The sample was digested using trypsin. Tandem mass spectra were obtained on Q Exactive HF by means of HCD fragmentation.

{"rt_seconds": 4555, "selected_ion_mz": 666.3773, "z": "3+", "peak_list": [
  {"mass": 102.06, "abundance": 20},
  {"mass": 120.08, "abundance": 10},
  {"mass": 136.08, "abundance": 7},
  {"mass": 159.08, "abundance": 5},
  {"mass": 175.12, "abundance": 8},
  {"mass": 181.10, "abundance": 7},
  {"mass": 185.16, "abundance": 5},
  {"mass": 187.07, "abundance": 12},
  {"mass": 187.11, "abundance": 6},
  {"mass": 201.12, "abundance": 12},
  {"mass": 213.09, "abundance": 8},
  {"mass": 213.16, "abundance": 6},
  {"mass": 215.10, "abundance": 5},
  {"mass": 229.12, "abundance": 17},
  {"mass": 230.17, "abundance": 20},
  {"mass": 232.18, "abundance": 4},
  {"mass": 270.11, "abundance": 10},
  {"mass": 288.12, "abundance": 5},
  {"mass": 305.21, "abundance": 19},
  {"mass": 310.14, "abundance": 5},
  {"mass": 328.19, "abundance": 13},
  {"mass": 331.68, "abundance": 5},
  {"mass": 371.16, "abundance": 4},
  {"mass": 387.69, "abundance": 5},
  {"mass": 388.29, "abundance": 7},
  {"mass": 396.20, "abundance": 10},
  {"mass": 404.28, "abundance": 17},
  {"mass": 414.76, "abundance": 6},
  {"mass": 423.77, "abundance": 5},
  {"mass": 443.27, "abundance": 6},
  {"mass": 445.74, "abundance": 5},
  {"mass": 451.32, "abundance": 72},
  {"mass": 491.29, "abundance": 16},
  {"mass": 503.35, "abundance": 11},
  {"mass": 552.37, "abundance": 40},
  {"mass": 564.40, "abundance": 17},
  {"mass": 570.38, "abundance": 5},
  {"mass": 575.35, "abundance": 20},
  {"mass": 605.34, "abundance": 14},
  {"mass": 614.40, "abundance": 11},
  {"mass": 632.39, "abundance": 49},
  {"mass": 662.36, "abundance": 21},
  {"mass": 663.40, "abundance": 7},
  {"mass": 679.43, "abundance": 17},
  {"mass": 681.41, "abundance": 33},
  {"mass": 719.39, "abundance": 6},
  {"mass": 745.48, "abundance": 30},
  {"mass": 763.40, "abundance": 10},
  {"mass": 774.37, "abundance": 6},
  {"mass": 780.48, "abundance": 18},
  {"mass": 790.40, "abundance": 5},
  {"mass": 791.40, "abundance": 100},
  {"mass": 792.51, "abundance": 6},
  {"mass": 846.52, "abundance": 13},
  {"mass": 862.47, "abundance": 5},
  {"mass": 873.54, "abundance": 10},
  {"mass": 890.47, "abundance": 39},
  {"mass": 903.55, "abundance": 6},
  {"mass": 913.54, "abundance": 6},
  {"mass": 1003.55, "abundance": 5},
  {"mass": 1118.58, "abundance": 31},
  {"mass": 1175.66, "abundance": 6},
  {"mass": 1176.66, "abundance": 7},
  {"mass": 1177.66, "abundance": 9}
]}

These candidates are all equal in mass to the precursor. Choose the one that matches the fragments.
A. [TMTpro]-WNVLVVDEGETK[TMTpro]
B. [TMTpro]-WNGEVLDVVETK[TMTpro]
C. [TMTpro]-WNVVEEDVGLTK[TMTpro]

B
Matched b and y fragment ions: 5 for A, 11 for B and 4 for C.

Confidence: 99%
Interpreted peaks: 451.32 y1 | 552.37 y2 | 681.41 y3 | 780.48 y4 | 491.29 b1 | 605.34 b2 | 662.36 b3 | 791.40 b4 | 890.47 b5 | 1003.55 b6 | 1118.58 b7 | 663.40 y3-H2O | 774.37 b4-NH3 | 763.40 a4 | 862.47 a5 | 159.08 int(GE-CO) | 185.16 int(VL-CO) | 187.07 int(GE) | 187.11 int(DV-CO) | 201.12 int(EV-CO) | 213.16 int(VL) | 215.10 int(DV) | 229.12 int(EV) | 328.19 int(VLD) | 102.06 Imm-E | 305.21 tag ion